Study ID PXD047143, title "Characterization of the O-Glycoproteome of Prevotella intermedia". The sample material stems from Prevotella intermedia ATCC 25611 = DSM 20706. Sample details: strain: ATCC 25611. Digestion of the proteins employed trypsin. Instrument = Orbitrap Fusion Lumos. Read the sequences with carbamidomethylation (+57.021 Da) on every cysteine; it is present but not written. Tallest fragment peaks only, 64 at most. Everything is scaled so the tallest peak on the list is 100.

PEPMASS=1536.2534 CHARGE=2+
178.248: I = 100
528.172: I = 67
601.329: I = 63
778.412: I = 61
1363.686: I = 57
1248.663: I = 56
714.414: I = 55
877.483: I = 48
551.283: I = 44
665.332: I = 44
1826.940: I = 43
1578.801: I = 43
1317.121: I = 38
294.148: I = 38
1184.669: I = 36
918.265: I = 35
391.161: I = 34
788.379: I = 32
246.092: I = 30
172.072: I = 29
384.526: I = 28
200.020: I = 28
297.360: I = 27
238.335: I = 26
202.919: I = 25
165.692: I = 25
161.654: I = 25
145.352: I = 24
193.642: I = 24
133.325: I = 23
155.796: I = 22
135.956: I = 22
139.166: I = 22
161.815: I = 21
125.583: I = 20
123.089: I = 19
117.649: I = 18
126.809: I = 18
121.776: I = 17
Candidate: GNNFEVLEDDITFTIDGNTVVLNGTVM(ox)K
Assignment confidence: 90%
PTMs: oxidation on M27 | Formula: C133H211N33O48S | Error: +3.8 ppm | Share of listed intensity explained: 41% | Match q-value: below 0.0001
What each peak is: 601.329: y6-CH4SO, 778.412: y7, 1363.686: y13, 1248.663: y12, 714.414: y7-CH4SO, 877.483: y8, 551.283: y5, 665.332: y6, 294.148: y2, 1184.669: y12-CH4SO, 391.161: internal NFE, 172.072: b2